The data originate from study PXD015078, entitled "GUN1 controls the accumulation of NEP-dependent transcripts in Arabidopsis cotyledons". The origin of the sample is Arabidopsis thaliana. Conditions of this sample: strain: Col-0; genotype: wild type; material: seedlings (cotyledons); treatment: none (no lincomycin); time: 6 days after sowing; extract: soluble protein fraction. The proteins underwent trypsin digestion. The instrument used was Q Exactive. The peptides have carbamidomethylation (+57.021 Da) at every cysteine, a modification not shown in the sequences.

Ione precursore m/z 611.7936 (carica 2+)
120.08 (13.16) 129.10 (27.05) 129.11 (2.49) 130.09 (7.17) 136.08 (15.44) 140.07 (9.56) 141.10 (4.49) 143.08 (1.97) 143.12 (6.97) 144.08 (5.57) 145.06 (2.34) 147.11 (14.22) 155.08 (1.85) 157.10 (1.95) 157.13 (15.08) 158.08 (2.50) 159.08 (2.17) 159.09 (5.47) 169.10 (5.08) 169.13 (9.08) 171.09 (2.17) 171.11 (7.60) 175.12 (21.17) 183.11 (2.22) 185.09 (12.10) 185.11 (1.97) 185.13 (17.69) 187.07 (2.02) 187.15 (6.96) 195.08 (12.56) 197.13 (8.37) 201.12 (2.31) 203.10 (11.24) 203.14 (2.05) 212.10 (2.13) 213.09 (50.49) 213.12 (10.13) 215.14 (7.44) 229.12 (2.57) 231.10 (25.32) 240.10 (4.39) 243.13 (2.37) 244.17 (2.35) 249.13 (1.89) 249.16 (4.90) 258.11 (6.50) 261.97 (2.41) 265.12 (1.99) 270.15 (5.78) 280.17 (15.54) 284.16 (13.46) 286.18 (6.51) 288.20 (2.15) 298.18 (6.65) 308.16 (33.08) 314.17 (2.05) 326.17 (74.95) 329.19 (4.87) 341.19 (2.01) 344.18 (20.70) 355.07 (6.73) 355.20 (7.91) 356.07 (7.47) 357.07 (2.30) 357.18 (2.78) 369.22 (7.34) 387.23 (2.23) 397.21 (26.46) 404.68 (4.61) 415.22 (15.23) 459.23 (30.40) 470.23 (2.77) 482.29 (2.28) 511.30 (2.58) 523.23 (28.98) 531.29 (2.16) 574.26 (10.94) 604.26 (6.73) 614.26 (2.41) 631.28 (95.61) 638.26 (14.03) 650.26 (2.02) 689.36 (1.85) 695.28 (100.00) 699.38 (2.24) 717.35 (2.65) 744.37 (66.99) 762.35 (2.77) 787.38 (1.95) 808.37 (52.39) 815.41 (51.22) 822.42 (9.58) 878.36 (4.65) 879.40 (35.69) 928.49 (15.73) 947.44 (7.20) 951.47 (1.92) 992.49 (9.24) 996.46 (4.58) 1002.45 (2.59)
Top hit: ETLALGDSNM[+15.9949]R
How sure: high
Alternatives: n/a
Chemical formula: C48H83N15O20S | Mass error: +5.5 ppm | Bond coverage: 8 of 10 | Precursor neutral mass: 1221.573 Da | Order taken from the database: E1-T2, N9-M10
Peak annotations:
y1	175.12
y4	523.23
y5	638.26
y6	695.28
y7	808.37
y7^2	404.68
y8	879.40
y9	992.49
b2	231.10
b3	344.18
b4	415.22
b8	787.38
y4-CH4SO	459.23
y5-CH4SO	574.26
y6-CH4SO	631.28
y7-CH4SO	744.37
y8-CH4SO	815.41
y9-CH4SO	928.49
b2-H2O	213.09
b3-H2O	326.17
b4-H2O	397.21
a2	203.10
a4	387.23
int TLA	286.18
int ALGD	357.18
imm. R	129.11